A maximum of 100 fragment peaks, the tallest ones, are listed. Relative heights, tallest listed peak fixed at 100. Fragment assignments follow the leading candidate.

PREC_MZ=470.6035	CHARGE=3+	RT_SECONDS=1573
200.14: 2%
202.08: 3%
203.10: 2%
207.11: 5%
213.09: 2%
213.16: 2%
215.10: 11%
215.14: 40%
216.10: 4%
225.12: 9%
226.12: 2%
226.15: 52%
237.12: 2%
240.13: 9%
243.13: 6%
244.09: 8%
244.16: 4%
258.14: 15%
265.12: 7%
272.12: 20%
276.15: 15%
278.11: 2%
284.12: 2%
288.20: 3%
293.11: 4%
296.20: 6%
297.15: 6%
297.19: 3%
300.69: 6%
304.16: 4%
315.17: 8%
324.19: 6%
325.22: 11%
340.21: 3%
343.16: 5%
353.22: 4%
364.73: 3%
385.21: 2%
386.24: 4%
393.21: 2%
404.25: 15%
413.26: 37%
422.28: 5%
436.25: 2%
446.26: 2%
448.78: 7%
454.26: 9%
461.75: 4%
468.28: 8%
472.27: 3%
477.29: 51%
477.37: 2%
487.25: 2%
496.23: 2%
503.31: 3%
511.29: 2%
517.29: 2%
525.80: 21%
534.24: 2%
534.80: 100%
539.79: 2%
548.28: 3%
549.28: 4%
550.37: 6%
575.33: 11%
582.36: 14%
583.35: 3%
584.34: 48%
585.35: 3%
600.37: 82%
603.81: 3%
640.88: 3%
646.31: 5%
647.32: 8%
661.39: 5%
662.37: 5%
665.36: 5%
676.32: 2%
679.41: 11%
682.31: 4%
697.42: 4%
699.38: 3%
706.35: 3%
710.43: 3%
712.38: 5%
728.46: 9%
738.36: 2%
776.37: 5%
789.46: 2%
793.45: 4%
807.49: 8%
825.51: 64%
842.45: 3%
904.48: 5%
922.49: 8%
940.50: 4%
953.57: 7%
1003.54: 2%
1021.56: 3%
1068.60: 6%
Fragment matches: 213.16 LV internal; 215.10 VD internal; 215.14 a2; 225.12 b2-18; 226.12 GAP internal; 226.15 PK internal; 243.13 b2; 244.09 DGA internal; 258.14 y2-18; 272.12 VDG internal; 276.15 y2; 297.19 APK internal; 300.69 y5^2+; 324.19 b3-18; 325.22 KPV internal; 343.16 VDGA internal; 364.73 y6^2+; 385.21 LVDG internal; 386.24 y3-18; 404.25 y3; 413.26 y7^2+; 422.28 PKPV internal; 448.78 y8^2+; 454.26 PVKE internal; 468.28 y9-18^2+; 477.29 y9^2+; 503.31 y4; 525.80 y10-18^2+; 534.80 y10^2+; 550.37 PKPVK internal; 575.33 y11-18^2+; 582.36 y5-18; 584.34 y11^2+; 600.37 y5; 640.88 y12^2+; 679.41 PKPVKE internal; 728.46 y6; 825.51 y7; 953.57 y9; 1068.60 y10
Putative peptide: ELVDGAPKPVKEK
Assignment confidence: 99%
Calculated mass: 1408.7926 Da | Error: -2.8 ppm | Intensity explained: 77% | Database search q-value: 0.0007 | Residues the ladder does not order: E12-K13

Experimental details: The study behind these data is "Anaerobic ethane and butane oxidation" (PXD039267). Experimental condition: organism: enrichment culture dominated by Candidatus Alkanivorans nitratireducens; material: enrichment culture cells; treatment: butane and nitrate; time: Phase 2 (nitrite reduction after nitrate depletion); setting: anaerobic bioreactor. For digestion, trypsin was used. Instrument used: Q Exactive. Fragmentation used: HCD.